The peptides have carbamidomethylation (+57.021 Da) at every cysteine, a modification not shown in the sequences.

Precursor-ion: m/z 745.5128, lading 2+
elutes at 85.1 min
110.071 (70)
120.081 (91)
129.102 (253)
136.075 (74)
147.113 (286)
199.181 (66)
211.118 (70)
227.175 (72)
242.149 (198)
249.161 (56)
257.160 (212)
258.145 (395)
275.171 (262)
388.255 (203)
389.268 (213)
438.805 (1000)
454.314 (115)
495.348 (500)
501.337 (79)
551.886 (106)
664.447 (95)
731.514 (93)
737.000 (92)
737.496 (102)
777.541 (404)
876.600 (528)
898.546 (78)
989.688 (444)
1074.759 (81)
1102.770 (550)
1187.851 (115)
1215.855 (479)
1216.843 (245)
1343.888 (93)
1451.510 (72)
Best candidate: ARLIPIIVLLLQK (0.99)
Mods: none
Elemental formula: C72H132N18O15
Calculated mass: 1489.0120 Da
Error: -0.6 ppm
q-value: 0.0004
Taxon: Mus musculus
Residues the ladder does not order: A1-I4, P5-I6
Fragment matches: y1-H2O+ (129.102) | y1+ (147.113) | int. LI-CO (199.181) | b2-NH3+ (211.118) | int. LI (227.175) | int. LQ (242.149) | y2-H2O+ (257.160) | y2-NH3+ (258.145) | y2+ (275.171) | y3+ (388.255) | b7++ (389.268) | b8++ (438.805) | b4+ (454.314) | b9++ (495.348) | y4+ (501.337) | b10++ (551.886) | b6+ (664.447) | precursor-NH3++ (737.000) | precursor-NH3++ isotope (737.496) | b7+ (777.541) | b8+ (876.600) | b9+ (989.688) | b10+ (1102.770) | a11+ (1187.851) | b11+ (1215.855) | b12+ (1343.888)

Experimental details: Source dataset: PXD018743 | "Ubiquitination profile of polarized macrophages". organism=Mus musculus. The study profiles protein ubiquitination in mouse macrophages polarized by different stimuli. Macrophages treated with PBS (control), LPS (pro-inflammatory) or IL-4 (alternative stimulation) were subjected to ubiquitin-remnant (K-ε-GG) peptide enrichment and label-free LC-MS/MS, one run per condition. Recorded for this sample: material: macrophages; treatment: lipopolysaccharide; extract: K-ε-GG ubiquitin remnant peptide enrichment. The peptides come from proteins digested with trypsin. Spectra from Q Exactive, fragmentation method HCD.